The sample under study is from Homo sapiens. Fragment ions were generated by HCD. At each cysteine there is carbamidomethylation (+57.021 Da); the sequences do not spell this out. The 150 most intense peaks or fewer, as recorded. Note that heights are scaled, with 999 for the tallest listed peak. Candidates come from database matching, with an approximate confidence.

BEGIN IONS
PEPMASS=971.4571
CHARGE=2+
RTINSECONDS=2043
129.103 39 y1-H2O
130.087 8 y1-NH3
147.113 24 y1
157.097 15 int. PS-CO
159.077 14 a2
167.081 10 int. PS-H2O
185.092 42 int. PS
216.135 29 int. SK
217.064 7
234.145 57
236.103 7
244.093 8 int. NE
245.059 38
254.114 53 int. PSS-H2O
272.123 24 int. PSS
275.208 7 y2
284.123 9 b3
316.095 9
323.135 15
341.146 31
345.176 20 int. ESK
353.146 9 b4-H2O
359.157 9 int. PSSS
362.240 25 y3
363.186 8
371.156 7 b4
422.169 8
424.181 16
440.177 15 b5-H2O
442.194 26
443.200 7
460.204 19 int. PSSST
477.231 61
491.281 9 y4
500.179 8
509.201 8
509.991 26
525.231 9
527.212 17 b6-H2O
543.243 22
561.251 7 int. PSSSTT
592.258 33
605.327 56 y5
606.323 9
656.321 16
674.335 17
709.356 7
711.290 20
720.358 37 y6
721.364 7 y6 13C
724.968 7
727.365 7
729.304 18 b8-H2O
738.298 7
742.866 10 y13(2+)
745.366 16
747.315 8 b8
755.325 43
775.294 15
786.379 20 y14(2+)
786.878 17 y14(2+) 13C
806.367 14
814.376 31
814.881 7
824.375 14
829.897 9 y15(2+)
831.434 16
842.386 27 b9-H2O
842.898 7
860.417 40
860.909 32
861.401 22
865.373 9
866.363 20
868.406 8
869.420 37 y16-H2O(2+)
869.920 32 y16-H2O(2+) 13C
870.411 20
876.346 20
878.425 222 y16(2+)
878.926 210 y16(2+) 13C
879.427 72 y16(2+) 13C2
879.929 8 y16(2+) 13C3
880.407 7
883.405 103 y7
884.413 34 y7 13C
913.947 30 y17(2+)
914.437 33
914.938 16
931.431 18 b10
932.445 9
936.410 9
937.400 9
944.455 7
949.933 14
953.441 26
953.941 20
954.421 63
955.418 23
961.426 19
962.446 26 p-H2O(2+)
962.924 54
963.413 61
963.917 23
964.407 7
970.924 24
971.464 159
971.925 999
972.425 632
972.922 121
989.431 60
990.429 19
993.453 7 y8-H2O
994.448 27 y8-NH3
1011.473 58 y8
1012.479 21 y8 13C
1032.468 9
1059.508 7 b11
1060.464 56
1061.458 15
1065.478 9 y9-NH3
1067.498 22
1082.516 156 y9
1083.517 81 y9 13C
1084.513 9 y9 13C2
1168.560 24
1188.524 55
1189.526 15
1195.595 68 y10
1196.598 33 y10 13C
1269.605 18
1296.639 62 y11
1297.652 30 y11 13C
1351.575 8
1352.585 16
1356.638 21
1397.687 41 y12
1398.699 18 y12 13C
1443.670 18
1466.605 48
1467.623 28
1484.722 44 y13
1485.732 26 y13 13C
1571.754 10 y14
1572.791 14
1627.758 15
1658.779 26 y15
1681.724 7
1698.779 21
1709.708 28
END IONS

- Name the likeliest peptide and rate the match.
  DAPSSSTTLAQYDNESKK
Match probability: 98%

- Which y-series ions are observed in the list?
  y1, y2, y3, y4, y5, y6, y7, y8, y9, y10, y11, y12, y13, y14, y15, y16 and y17.

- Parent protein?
  Cytoplasmic tyrosine-protein kinase BMX (BMX, P51813), residues 183 to 200.

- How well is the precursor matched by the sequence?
  Theoretical m/z 971.4554; mass error +1.7 ppm.

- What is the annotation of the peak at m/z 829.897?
  m/z 829.897 is due to y15(2+), that is, the last 15 residues (SSSTTLAQYDNESKK), charge 2+.